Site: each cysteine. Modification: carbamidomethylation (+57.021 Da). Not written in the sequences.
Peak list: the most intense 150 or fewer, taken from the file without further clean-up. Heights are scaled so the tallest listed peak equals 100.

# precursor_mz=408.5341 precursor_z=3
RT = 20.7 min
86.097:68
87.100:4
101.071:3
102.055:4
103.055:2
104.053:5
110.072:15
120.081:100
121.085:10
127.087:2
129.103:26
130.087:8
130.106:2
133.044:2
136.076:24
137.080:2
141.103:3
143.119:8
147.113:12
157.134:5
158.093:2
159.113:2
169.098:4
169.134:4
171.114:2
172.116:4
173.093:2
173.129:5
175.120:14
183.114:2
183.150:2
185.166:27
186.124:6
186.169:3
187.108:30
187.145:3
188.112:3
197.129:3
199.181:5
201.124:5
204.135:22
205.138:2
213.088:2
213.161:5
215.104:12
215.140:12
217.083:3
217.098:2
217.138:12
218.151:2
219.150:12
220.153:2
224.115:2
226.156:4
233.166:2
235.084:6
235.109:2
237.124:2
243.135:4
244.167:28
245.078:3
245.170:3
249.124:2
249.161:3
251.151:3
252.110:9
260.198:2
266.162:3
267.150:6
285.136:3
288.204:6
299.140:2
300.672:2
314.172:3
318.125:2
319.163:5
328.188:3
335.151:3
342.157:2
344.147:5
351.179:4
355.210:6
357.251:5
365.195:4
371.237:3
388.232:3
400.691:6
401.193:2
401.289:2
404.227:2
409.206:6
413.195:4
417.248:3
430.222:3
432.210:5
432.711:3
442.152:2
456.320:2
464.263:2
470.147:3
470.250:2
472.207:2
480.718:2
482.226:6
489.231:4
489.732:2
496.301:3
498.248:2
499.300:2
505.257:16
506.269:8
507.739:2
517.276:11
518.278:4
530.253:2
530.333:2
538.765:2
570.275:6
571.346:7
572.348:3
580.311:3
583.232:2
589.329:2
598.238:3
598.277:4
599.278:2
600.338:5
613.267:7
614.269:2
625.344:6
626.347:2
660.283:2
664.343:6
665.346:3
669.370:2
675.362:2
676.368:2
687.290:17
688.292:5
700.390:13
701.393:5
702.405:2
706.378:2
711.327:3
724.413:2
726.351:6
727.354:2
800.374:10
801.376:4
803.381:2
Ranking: {"FVNHLMYDGK": 0.99}
Modifications: none
Chemical formula: C56H82N14O15S
Error: -0.0 ppm
Matched intensity: 46%
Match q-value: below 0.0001
Stretches of unproven order: none
Annotation: 86.097 immonium L/I | 87.100 immonium L/I 13C | 104.053 immonium M | 110.072 immonium H | 120.081 immonium F | 121.085 immonium F 13C | 129.103 y1-H2O | 130.087 y1-NH3 | 130.106 y1-H2O 13C | 136.076 immonium Y | 137.080 immonium Y 13C | 147.113 y1 | 186.124 y2-H2O | 187.108 y2-NH3 | 188.112 y2-NH3 13C | 204.135 y2 | 205.138 y2 13C | 219.150 a2 | 220.153 a2 13C | 224.115 internal NH-CO | 251.151 internal HL | 252.110 internal NH | 319.163 y3 | 351.179 internal VNH | 365.195 internal NHL | 432.210 y7++ | 432.711 y7++ 13C | 464.263 internal VNHL | 470.250 a4 | 480.718 y8-NH3++ | 482.226 y4 | 489.231 y8++ | 489.732 y8++ 13C | 498.248 b4 | 530.253 y9-NH3++ | 538.765 y9++ | 613.267 y5 | 614.269 y5 13C | 726.351 y6 | 727.354 y6 13C
Probably co-isolated: LEDVLPK (2+), giving 243.135 b2 | 244.167 y2 | 357.251 y3 | 456.320 y4 | 571.346 y5 | 700.390 y6

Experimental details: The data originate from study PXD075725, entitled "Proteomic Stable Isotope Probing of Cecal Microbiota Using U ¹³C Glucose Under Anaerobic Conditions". Conditions of this sample: organism: mouse cecal microbiota; treatment: 100% U-13C glucose labelling; medium: deoxygenated M9 medium with 0.3 g/L sodium thioglycolate; setting: anaerobic incubation. The protease used was trypsin. Fragmentation: HCD; instrument: Orbitrap Fusion Lumos.